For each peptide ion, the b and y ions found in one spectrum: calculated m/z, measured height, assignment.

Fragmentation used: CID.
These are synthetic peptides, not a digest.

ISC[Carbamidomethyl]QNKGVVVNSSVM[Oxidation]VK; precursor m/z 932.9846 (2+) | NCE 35
361.1540=2 <b3>
393.2166=12 <y3>
440.2339=1 <y8(2+)>
444.2238=1 <b8(2+)>
489.2126=8 <b4>
492.2850=6 <y4>
539.3022=1 <y10(2+)>
543.2922=1 <b10(2+)>
579.3171=10 <y5>
600.3137=4 <b11(2+)>
603.2555=24 <b5>
631.8605=3 <y12(2+)>
666.3491=18 <y6>
687.3457=8 <b13(2+)>
731.3505=28 <b6>
736.8799=3 <b14(2+)>
752.9113=7 <y14(2+)>
780.3920=57 <y7>
788.3719=15 <b7>
810.3976=5 <b15(2+)>
832.9266=18 <y15(2+)>
859.9318=14 <b16(2+)>
876.4426=25 <y16(2+)>
879.4604=69 <y8>
887.4404=71 <b8>
978.5289=75 <y9>
986.5088=39 <b9>
1077.5973=19 <y10>
1085.5771=39 <b10>
1134.6188=100 <y11>
1199.6201=16 <b11>
1262.7137=19 <y12>
1286.6521=5 <b12>
1373.6842=4 <b13>
1376.7566=13 <y13>
1472.7526=14 <b14>
1504.8152=2 <y14>
1619.7880=5 <b15>
1664.8458=1 <y15>
1718.8564=2 <b16>

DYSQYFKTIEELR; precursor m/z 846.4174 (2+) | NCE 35
279.0975=5 <b2>
288.2030=20 <y2>
366.1296=3 <b3>
417.2456=10 <y3>
444.7611=1 <y7(2+)>
494.1881=3 <b4>
517.2349=1 <b8(2+)>
546.2882=15 <y4>
599.8270=4 <y9(2+)>
638.2982=1 <b10(2+)>
657.2515=12 <b5>
659.3723=22 <y5>
663.8563=4 <y10(2+)>
702.8195=2 <b11(2+)>
707.3723=20 <y11(2+)>
759.3616=4 <b12(2+)>
760.4199=67 <y6>
788.9039=100 <y12(2+)>
804.3199=9 <b6>
888.5149=49 <y7>
932.4149=1 <b7>
1033.4625=6 <b8>
1035.5834=64 <y8>
1146.5466=3 <b9>
1198.6466=35 <y9>
1275.5892=5 <b10>
1326.7052=4 <y10>
1404.6318=7 <b11>
1413.7373=3 <y11>
1517.7158=2 <b12>
1576.8005=1 <y12>

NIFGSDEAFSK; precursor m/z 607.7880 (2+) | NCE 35
228.1343=16 <b2>
234.1448=3 <y2>
291.1501=1 <y5(2+)>
375.2027=12 <b3>
381.2133=4 <y3>
392.1796=1 <y7(2+)>
420.6903=1 <y8(2+)>
432.2242=3 <b4>
452.2504=2 <y4>
494.2245=10 <y9(2+)>
519.2562=4 <b5>
550.7666=16 <y10(2+)>
581.2930=9 <y5>
634.2831=2 <b6>
696.3199=4 <y6>
763.3257=2 <b7>
783.3519=5 <y7>
834.3629=3 <b8>
840.3734=26 <y8>
981.4312=5 <b9>
987.4418=100 <y9>
1068.4633=2 <b10>
1100.5259=1 <y10>

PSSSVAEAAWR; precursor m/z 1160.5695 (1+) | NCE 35
361.1983=3 <y2>
432.2354=5 <y3>
458.2245=7 <b5>
503.2725=100 <y4>
529.2617=13 <b6>
632.3151=9 <y5>
658.3043=15 <b7>
703.3522=12 <y6>
729.3414=18 <b8>
800.3785=38 <b9>
802.4206=15 <y7>
889.4526=24 <y8>
976.4847=24 <y9>
986.4578=25 <b10>
1063.5167=13 <y10>

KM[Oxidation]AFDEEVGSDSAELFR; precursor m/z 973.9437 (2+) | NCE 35
276.1376=1 <b2>
322.1874=6 <y2>
347.1747=2 <b3>
435.2714=21 <y3>
491.2354=1 <y9(2+)>
494.2432=4 <b4>
512.2262=2 <b9(2+)>
564.3140=11 <y4>
605.2910=1 <y11(2+)>
609.2701=28 <b5>
613.2557=1 <b11(2+)>
635.3511=8 <y5>
692.2903=5 <b13(2+)>
722.3832=100 <y6>
727.3257=1 <y13(2+)>
738.3127=9 <b6>
813.3536=3 <b15(2+)>
836.3785=3 <y15(2+)>
837.4101=18 <y7>
867.3553=16 <b7>
909.8962=5 <y16(2+)>
924.4421=33 <y8>
966.4237=13 <b8>
981.4636=95 <y9>
1023.4452=6 <b9>
1080.5320=51 <y10>
1110.4772=4 <b10>
1209.5746=30 <y11>
1225.5042=22 <b11>
1312.5361=1 <b12>
1338.6172=44 <y12>
1383.5732=2 <b13>
1453.6442=15 <y13>
1512.6158=3 <b14>
1600.7125=5 <y14>
1625.7000=1 <b15>
1671.7496=10 <y15>
1772.7683=1 <b16>
1818.7850=1 <y16>

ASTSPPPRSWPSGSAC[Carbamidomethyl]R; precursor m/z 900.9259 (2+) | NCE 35
260.1241=1 <b3>
335.1496=2 <y2>
347.1561=1 <b4>
397.7114=1 <b8(2+)>
406.1867=5 <y3>
441.2274=1 <b9(2+)>
444.2089=1 <b5>
460.7058=1 <y8(2+)>
493.2188=5 <y4>
534.2671=1 <b10(2+)>
541.2617=1 <b6>
550.2402=5 <y5>
582.7935=2 <b11(2+)>
626.3094=3 <b12(2+)>
630.7988=3 <y11(2+)>
637.2722=3 <y6>
638.3144=1 <b7>
654.8202=1 <b13(2+)>
679.3251=6 <y12(2+)>
698.3362=19 <b14(2+)>
727.8515=100 <y13(2+)>
734.3250=31 <y7>
771.3676=15 <y14(2+)>
794.4155=13 <b8>
813.8701=5 <b16(2+)>
821.8914=10 <y15(2+)>
865.4073=13 <y16(2+)>
881.4476=9 <b9>
920.4043=10 <y8>
1007.4363=26 <y9>
1067.5269=23 <b10>
1164.5796=1 <b11>
1251.6117=3 <b12>
1260.5902=1 <y11>
1308.6332=5 <b13>
1357.6429=2 <y12>
1395.6652=7 <b14>
1454.6958=1 <y13>
1466.7023=7 <b15>
1626.7329=10 <b16>

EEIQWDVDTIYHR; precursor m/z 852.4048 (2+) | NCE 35
259.0925=3 <b2>
312.1779=10 <y2>
372.1765=3 <b3>
402.7036=1 <y6(2+)>
452.2378=2 <y7(2+)>
475.2412=54 <y3>
500.2351=7 <b4>
588.3253=15 <y4>
602.7909=7 <y9(2+)>
666.8202=15 <y10(2+)>
686.3144=13 <b5>
689.3729=56 <y5>
723.3622=48 <y11(2+)>
765.3490=2 <b12(2+)>
787.8835=12 <y12(2+)>
801.3414=12 <b6>
804.3999=59 <y6>
900.4098=15 <b7>
903.4683=55 <y7>
1015.4367=10 <b8>
1018.4952=98 <y8>
1116.4844=7 <b9>
1204.5746=100 <y9>
1229.5685=8 <b10>
1332.6332=18 <y10>
1392.6318=6 <b11>
1445.7172=3 <y11>
1529.6907=14 <b12>

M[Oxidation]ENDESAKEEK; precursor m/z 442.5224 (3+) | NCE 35
147.1128=2 <y1>
203.1026=3 <y3(2+)>
267.1501=9 <y4(2+)>
276.1554=31 <y2>
277.0853=11 <b2>
302.6687=4 <y5(2+)>
346.1847=51 <y6(2+)>
391.1282=5 <b3>
405.1980=15 <y3>
410.7060=77 <y7(2+)>
461.1846=3 <b8(2+)>
468.2195=12 <y8(2+)>
506.1552=29 <b4>
525.2409=100 <y9(2+)>
525.7059=100 <b9(2+)>
533.2930=5 <y4>
589.7622=22 <y10(2+)>
590.2272=7 <b10(2+)>
604.3301=4 <y5>
635.1978=5 <b5>
691.3621=2 <y6>
793.2668=4 <b7>
921.3618=4 <b8>

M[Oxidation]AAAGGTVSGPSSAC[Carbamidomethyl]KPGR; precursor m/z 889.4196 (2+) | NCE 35
290.1169=2 <b3>
329.1932=37 <y3>
361.1540=5 <b4>
457.2881=9 <y4>
475.1969=3 <b6>
480.2400=1 <y9(2+)>
552.2667=2 <y11(2+)>
576.2446=4 <b7>
601.8010=2 <y12(2+)>
617.3188=12 <y5>
652.3248=4 <y13(2+)>
675.3130=3 <b8>
680.8355=10 <y14(2+)>
688.3559=14 <y6>
709.3463=23 <y15(2+)>
725.3267=1 <b16(2+)>
744.8648=37 <y16(2+)>
762.3451=3 <b9>
775.3879=8 <y7>
780.3834=40 <y17(2+)>
802.3638=2 <b18(2+)>
815.9019=11 <y18(2+)>
819.3665=1 <b10>
862.4200=9 <y8>
916.4193=1 <b11>
959.4727=43 <y9>
1016.4942=70 <y10>
1090.4834=1 <b13>
1103.5262=100 <y11>
1161.5205=3 <b14>
1202.5946=29 <y12>
1303.6423=15 <y13>
1321.5511=6 <b15>
1360.6638=14 <y14>
1417.6852=19 <y15>
1449.6461=26 <b16>
1488.7224=16 <y16>
1546.6989=2 <b17>
1559.7595=1 <y17>
1603.7203=2 <b18>

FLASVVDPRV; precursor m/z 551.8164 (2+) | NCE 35
261.1598=19 <b2>
274.1874=1 <y2>
293.1714=1 <y5(2+)>
332.1969=11 <b3>
342.7056=2 <y6(2+)>
371.2401=100 <y3>
386.2216=2 <y7(2+)>
419.2289=10 <b4>
421.7402=10 <y8(2+)>
478.2822=8 <y9(2+)>
486.2671=23 <y4>
493.2769=44 <b9(2+)>
518.2973=34 <b5>
585.3355=80 <y5>
617.3657=11 <b6>
684.4039=14 <y6>
732.3926=46 <b7>
771.4359=22 <y7>
829.4454=1 <b8>
842.4730=33 <y8>
955.5571=1 <y9>
985.5466=4 <b9>

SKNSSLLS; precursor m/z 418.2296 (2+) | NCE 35
209.1082=1 <b4(2+)>
216.1343=26 <b2>
219.1339=48 <y2>
330.1772=6 <b3>
332.2180=10 <y3>
365.7083=83 <b7(2+)>
374.7136=12 <y7(2+)>
419.2500=1 <y4>
504.2412=10 <b5>
506.2820=6 <y5>
617.3253=55 <b6>
620.3250=14 <y6>
730.4094=100 <b7>
748.4199=1 <y7>